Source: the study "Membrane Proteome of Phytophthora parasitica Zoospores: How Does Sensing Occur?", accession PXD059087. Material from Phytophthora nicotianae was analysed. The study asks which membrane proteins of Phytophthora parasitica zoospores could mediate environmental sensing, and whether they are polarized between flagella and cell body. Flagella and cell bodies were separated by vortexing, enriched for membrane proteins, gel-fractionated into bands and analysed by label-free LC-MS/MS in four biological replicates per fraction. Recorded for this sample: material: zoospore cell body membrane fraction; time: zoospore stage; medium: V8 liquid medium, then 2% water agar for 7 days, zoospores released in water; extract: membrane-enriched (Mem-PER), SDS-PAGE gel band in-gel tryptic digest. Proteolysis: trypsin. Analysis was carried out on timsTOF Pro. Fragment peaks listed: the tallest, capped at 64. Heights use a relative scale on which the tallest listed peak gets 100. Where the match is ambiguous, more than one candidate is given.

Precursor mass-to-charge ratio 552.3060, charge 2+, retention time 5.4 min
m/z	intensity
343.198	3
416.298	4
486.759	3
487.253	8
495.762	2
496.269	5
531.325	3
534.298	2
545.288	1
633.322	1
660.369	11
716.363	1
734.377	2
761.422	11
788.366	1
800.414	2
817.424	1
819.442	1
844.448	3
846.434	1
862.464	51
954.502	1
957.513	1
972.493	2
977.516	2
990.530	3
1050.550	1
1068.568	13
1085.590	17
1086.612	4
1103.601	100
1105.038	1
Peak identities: 416.298 = y3 +LRK | 531.325 = y4 +D | 660.369 = y5 +E | 761.422 = y6 +T | 862.464 = y7 +T | 990.530 = y8 +Q | 495.762 = y8²⁺ | 343.198 = b3 +LQT | 844.448 = y7-H2O | 486.759 = y8-H2O²⁺ | 487.253 = y8-NH3²⁺ | 1103.601 = precursor
Best candidate: LQTTEDLRK
Assignment confidence: very strong
Molecular formula: C46H82N14O17; Matched intensity: 76%; Bonds covered: 6 of 8; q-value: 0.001; Neutral mass: 1102.597 Da